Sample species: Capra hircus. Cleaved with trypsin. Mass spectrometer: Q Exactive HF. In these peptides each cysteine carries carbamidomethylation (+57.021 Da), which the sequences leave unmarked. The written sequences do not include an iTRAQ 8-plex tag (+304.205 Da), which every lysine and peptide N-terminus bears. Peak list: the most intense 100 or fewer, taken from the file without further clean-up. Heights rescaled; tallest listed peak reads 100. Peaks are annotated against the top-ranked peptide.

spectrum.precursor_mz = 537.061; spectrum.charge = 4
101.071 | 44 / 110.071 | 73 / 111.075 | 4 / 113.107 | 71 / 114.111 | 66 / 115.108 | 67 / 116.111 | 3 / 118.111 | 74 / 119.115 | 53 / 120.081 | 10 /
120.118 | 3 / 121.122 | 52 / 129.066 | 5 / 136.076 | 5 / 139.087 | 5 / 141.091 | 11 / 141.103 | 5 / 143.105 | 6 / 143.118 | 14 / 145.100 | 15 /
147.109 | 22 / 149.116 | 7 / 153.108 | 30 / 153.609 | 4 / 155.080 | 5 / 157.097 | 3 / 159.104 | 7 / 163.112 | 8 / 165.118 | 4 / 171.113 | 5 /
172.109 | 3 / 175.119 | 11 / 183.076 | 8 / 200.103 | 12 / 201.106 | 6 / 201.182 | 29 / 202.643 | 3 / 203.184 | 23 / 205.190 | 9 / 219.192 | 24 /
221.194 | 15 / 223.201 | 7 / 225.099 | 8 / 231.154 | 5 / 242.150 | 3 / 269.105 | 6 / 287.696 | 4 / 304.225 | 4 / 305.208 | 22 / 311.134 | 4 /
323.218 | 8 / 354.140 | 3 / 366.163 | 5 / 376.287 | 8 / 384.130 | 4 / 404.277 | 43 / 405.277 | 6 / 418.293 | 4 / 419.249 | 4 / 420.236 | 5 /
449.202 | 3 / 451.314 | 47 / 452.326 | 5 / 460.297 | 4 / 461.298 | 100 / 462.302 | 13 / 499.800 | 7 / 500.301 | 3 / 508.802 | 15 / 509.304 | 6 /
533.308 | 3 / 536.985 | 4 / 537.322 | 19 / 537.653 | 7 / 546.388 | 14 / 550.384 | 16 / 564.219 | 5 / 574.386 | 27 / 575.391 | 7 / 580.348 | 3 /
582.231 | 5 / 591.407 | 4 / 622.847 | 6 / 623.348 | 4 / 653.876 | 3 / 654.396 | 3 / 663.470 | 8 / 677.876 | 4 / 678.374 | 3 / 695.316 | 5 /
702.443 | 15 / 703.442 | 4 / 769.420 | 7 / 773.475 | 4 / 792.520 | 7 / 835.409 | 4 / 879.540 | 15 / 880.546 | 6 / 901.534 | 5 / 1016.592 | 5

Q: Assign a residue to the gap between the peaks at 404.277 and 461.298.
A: A gap of 57.021 fits glycine (G), residue mass 57.021.

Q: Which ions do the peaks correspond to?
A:
451.314	y1 +K
550.384	y2 +V
663.470	y3 +L
792.520	y4 +E
879.540	y5 +S
1016.592	y6 +H
508.802	y6²⁺
622.847	y8²⁺ +PM
404.277	b1 +V
461.298	b2 +G
574.386	b3 +L
702.443	b4 +Q
773.475	b5 +A
901.534	b6 +Q
499.800	y6-H2O²⁺
677.876	y9-H2O²⁺
376.287	a1
546.388	a3
143.118	int. GL-CO
171.113	int. GL
200.103	int. QA
225.099	int. HS
242.150	int. LQ
269.105	int. MH
354.140	int. HSE
582.231	int. PMHSE
695.316	int. PMHSEL
101.071	imm. Q
110.071	imm. H
305.208	cleaved tag
113.107	reporter ion
114.111	reporter ion
115.108	reporter ion
116.111	reporter ion
118.111	reporter ion
119.115	reporter ion
120.118	reporter ion
121.122	reporter ion
111.075	imm. H iso1
405.277	b1 iso1
462.302	b2 iso1
500.301	y6-H2O²⁺ iso1
509.304	y6²⁺ iso1
575.391	b3 iso1
623.348	y8²⁺ iso1
678.374	y9-H2O²⁺ iso1
703.442	b4 iso1
880.546	y5 iso1

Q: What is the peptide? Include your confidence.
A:
1. VGLQAQPMHSELVK	0.99

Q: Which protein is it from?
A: Ankyrin 2 (ANK2, A0A452F4F3), residues 1175 to 1188; number of other genes with the same peptide: 10.

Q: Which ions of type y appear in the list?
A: y1, y2, y3, y4, y5, y6 and y8.

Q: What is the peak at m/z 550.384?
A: The peak at m/z 550.384 belongs to y2, i.e. the last 2 residues (VK), charge 1+.

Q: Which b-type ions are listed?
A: b1, b2, b3, b4, b5 and b6.